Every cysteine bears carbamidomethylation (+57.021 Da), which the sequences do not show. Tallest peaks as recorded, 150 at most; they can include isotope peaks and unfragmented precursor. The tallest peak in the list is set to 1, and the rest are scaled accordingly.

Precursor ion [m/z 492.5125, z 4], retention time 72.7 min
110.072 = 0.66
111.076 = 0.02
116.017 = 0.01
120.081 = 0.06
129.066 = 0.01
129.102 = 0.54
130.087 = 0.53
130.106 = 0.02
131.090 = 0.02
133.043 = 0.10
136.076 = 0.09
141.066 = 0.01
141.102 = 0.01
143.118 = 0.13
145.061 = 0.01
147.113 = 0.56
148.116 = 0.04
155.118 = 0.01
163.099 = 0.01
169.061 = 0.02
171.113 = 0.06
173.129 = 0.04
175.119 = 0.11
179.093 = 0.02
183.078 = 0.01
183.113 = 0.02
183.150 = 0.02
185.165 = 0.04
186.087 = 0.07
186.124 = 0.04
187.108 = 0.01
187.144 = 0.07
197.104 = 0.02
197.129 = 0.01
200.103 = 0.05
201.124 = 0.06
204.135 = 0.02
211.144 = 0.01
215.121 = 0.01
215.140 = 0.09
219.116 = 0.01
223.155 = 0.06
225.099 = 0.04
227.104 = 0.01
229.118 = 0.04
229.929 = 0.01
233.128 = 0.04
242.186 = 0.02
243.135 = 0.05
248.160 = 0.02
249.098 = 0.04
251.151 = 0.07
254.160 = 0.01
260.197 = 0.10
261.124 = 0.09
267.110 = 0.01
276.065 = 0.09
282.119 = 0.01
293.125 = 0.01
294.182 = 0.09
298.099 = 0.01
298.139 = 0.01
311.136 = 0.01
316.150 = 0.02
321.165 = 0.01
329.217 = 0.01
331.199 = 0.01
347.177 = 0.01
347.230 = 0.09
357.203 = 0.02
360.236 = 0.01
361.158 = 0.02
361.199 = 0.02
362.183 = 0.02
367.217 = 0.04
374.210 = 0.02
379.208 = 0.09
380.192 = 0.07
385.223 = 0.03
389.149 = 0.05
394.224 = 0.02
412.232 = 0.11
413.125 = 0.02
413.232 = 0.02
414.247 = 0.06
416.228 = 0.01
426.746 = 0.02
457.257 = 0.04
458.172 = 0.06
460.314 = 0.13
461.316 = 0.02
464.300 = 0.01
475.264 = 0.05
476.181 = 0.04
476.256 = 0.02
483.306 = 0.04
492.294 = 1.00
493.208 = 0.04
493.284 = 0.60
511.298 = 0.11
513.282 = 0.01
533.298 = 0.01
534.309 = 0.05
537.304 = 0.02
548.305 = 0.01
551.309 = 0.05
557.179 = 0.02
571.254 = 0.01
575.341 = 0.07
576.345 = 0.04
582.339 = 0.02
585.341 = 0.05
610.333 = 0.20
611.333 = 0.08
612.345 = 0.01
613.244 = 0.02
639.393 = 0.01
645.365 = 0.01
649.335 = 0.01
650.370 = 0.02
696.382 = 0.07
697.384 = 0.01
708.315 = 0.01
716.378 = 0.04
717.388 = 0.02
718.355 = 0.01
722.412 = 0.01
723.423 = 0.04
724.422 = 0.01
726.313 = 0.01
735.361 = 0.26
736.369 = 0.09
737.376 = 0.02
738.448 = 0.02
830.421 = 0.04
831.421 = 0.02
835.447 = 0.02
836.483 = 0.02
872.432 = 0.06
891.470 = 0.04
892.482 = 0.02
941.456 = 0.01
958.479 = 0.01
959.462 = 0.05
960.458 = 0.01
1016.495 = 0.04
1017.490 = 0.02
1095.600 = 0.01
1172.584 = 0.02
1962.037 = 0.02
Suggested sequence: RRAPSVANVGSHCDLSLK, 99%
Share of listed intensity explained: 45%; Bonds covered: 8 of 17; Protein match: Filamin-A (FLNA, P21333); Protein's organism: Homo sapiens; Neutral mass: 1966.021 Da; Order taken from the database: R1-N8, V9-G10, H12-C13
Labelled peaks:
147.11: y1 +K
260.20: y2 +L
347.23: y3 +S
460.31: y4 +L
575.34: y5 +D
872.43: y7 +HC
959.46: y8 +S
426.75: b8^2+
1095.60: b11 +VGS
548.31: b11^2+
129.10: y1-H2O
130.09: y1-NH3
242.19: y2-H2O
329.22: y3-H2O
941.46: y8-H2O
367.22: b3-NH3
551.31: b5-NH3
650.37: b6-NH3
835.45: b8-NH3
143.12: int. VA-CO
145.06: int. GS
171.11: int. VA
173.13: int. LS-CO
183.11: int. LS-H2O
186.09: int. AN
187.11: int. SV
197.10: int. SH-CO
201.12: int. LS
225.10: int. SH
229.12: int. DL
276.07: int. CD
282.12: int. GSH
298.10: int. HC
298.14: int. DLS-H2O
316.15: int. DLS
389.15: int. CDL
412.23: int. RAPS
413.13: int. HCD
476.18: int. CDLS
110.07: Imm-H
133.04: Imm-C(cam)
111.08: Imm-H isotope
130.11: y1-H2O isotope
131.09: y1-NH3 isotope
148.12: y1 isotope
413.23: int. RAPS isotope
461.32: y4 isotope
576.35: y5 isotope
960.46: y8 isotope

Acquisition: Sample source (organism): Homo sapiens. The digesting enzyme was trypsin. The method of fragmentation was HCD.